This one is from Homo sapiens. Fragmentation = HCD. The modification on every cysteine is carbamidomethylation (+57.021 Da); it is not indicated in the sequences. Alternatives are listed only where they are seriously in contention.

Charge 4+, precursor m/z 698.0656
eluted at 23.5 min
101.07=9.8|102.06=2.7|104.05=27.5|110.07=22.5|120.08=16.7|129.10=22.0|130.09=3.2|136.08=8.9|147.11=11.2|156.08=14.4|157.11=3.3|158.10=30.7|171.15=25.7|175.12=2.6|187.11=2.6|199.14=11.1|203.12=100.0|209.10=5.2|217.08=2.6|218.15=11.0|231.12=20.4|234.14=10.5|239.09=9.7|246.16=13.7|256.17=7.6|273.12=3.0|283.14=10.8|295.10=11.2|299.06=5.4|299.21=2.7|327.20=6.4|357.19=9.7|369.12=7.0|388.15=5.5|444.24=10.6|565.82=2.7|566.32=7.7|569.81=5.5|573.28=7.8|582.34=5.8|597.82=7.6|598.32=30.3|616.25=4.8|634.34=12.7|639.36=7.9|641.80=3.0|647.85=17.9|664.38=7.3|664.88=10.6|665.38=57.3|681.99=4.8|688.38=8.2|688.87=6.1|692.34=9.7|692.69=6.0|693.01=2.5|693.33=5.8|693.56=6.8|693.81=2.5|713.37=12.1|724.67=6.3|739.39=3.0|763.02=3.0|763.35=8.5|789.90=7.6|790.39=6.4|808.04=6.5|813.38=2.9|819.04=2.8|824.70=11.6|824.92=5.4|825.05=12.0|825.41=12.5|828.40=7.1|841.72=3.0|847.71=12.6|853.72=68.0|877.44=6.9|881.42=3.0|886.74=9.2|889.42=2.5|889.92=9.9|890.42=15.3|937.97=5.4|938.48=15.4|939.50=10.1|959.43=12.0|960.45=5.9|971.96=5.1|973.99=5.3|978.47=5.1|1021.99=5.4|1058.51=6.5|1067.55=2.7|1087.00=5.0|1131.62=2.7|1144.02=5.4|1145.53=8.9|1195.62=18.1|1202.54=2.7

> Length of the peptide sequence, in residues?
Residues: 25.

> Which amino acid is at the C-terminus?
Histidine, H.

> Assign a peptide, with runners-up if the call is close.
MVSGQDESSDKEITHSVMDSGRKEH
Probability: 0.99

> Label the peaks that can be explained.
156.08 [y1+], 713.37 [y6+], 357.19 [y6++], 828.40 [y7+], 959.43 [y8+], 1058.51 [y9+], 1145.53 [y10+], 573.28 [y10++], 641.80 [y11++], 813.38 [y14++], 877.44 [y15++], 978.47 [y17++], 1021.99 [y18++], 724.67 [y19+++], 1144.02 [y20++], 763.02 [y20+++], 824.70 [y22+++], 853.72 [y23+++], 886.74 [y24+++], 231.12 [b2+], 203.12 [a2+], 693.56 [parent-H2O++++], 693.81 [parent-NH3++++], 273.12 [int(SGQ)], 388.15 [int(SGQD)], 101.07 [imm(Q)], 102.06 [imm(E)], 104.05 [imm(M)], 110.07 [imm(H)]